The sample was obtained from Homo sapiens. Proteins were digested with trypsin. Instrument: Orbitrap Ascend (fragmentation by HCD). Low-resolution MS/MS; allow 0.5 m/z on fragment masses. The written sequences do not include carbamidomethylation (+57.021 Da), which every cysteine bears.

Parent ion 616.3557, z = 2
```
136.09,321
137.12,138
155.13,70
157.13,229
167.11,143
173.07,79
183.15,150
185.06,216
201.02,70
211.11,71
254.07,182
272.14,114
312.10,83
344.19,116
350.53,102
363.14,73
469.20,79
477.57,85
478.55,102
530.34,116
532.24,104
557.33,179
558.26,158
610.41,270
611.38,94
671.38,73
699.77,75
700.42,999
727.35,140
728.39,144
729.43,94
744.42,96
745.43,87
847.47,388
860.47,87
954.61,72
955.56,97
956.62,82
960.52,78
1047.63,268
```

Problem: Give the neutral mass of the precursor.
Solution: M = (m/z − 1.00728) × 2 = 1230.697 Da.

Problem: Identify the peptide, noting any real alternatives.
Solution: LASLFPALFSR(+10.01) (99%)

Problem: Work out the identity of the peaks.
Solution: {"700.42": "y6", "847.47": "y7", "157.13": "a2", "167.11": "b2-H2O or y1-H2O", "185.06": "y1 or b2", "254.07": "b3-H2O or y2-H2O", "272.14": "y2 or b3", "532.24": "y4 or b5", "1047.63": "y9 or b10"}

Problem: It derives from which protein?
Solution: Multiple inositol polyphosphate phosphatase 1 (MINPP1, Q9UNW1), residues 161 to 171.

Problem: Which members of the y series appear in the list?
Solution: y6 and y7.

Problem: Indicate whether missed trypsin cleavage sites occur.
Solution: No, none.